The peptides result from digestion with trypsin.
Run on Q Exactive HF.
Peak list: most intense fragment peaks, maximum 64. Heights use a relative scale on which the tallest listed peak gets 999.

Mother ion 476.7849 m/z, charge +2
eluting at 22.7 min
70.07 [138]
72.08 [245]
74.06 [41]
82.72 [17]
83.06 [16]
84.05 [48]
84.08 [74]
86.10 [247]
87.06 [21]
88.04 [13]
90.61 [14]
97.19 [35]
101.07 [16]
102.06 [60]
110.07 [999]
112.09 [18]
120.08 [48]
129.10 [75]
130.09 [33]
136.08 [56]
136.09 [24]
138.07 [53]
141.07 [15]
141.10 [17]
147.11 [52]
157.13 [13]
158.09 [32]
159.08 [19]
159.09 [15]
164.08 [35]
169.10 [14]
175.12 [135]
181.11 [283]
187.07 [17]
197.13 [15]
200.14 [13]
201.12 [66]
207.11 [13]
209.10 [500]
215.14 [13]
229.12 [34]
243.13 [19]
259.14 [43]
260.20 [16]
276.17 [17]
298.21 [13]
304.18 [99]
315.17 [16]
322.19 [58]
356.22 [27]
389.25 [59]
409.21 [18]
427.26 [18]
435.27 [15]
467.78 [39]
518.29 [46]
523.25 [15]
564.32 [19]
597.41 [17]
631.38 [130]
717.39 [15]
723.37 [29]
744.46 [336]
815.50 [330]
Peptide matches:
1. HALDKQIK 50%
2. HAILEEIK 10%
The fragments do not clearly separate these candidates.
Peak labels for the first candidate: [(84.05, "imm Q-NH3"), (84.08, "imm K-NH3"), (86.10, "imm L/I"), (88.04, "imm D"), (101.07, "imm Q"), (110.07, "imm H"), (129.10, "y(1)-H2O+"), (130.09, "y(1)-NH3+"), (147.11, "y(1)+"), (181.11, "a(2)+"), (201.12, "LD-CO internal"), (209.10, "b(2)+"), (229.12, "LD internal"), (260.20, "y(2)+"), (304.18, "b(3)-H2O+"), (322.19, "b(3)+"), (467.78, "prec-H2O++"), (631.38, "y(5)+"), (744.46, "y(6)+"), (815.50, "y(7)+")]